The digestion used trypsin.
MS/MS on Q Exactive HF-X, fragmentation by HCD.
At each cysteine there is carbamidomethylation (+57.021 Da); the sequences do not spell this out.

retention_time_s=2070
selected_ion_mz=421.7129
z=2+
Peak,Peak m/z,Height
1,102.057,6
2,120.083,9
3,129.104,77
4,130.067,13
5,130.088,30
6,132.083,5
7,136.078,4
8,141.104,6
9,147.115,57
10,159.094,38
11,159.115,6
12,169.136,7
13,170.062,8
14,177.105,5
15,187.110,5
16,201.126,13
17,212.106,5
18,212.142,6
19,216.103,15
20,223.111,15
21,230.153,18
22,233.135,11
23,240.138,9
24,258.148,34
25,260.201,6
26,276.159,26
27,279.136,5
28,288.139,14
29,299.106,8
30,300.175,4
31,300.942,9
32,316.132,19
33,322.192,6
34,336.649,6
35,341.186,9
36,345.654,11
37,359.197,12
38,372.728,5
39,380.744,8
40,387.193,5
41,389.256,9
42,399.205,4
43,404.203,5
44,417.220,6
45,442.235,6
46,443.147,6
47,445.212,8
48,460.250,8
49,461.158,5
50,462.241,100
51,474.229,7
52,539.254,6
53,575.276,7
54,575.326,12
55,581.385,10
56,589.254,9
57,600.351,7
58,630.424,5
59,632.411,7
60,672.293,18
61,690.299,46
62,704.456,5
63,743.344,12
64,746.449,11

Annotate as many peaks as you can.
y(1) +K (147.115), y(4) +DYN (539.254), y(6) +GF (743.344), y(1)-NH3 (130.088), a(2) (129.104), F immonium (120.083), Y immonium (136.078)

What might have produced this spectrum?
VGFDYNK
Conf.: 90%
Other candidates: none in contention

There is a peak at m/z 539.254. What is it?
That peak, m/z 539.254, is y(4): the last 4 residues (DYNK), charge 1+.

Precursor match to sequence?
The theoretical value, m/z 421.7058, yields a relative error of +16.9 ppm.

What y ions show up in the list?
y1, y4 and y6.

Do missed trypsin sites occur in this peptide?
The peptide contains none.